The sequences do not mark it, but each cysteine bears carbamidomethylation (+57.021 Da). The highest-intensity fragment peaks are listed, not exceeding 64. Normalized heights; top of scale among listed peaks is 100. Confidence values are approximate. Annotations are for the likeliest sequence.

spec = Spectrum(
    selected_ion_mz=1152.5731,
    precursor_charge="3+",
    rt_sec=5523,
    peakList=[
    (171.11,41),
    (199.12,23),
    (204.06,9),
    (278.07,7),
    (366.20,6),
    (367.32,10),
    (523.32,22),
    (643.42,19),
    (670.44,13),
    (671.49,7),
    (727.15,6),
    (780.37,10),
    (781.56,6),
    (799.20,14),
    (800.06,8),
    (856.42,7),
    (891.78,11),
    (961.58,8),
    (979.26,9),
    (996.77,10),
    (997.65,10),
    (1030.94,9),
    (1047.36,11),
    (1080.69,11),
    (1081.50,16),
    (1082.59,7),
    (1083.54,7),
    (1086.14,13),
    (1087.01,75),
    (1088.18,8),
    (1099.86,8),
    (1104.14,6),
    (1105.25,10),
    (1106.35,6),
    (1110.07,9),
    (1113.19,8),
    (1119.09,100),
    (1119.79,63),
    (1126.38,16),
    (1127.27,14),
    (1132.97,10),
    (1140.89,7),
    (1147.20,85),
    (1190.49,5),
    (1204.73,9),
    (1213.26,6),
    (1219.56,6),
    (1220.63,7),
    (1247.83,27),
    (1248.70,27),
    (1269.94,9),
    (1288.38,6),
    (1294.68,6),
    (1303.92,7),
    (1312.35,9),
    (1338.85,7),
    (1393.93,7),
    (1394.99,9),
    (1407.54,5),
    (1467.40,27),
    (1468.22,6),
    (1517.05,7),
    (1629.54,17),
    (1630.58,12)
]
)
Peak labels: 643.42 = y6 | 780.37 = y7 +H | 727.15 = y13²⁺ | 799.20 = y15²⁺ +GS | 856.42 = y16²⁺ +N[+0.9840] | 891.78 = y17²⁺ +A | 1047.36 = y20²⁺ +TPI | 1126.38 = y22²⁺ +SA | 1219.56 = y23²⁺ +W | 1312.35 = y25²⁺ +QG | 1393.93 = y26²⁺ +Y | 1467.40 = y27²⁺ +F | 1517.05 = y28²⁺ +V | 1030.94 = y29³⁺ +G | 1629.54 = y31²⁺ +PA | 1119.09 = y32³⁺ +P | 199.12 = b2 +TP | 367.32 = b4 +PA | 523.32 = b6 +GV | 670.44 = b7 +F | 961.58 = b9 +YQ | 1338.85 = b26²⁺ | 1407.54 = b27²⁺ +H | 171.11 = a2 | 1204.73 = b11 or b24-H2O²⁺ | 671.49 = b7 M+1 | 781.56 = y7 M+1
Peptide matches:
#1 TPPAGVFYQGWSATPIAN[+0.9840]GSLGHDIHHPRGDAK, probability 0.95
Modified residues: deamidation on N18
Elemental formula: C155H227N45O46
Monoisotopic mass: 3454.6807 Da
Matched intensity: 44%
Bonds covered: 17 of 32
Neutral mass: 3454.697 Da
Residues whose order the peaks leave open: P3-A4, S12-A13, T14-I16, G19-S20, L21-H26, P28-K33

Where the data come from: The protease here was trypsin. Acquisition details: instrument Orbitrap Fusion, fragmentation HCD. Expect fragment mass errors of up to 0.5 m/z.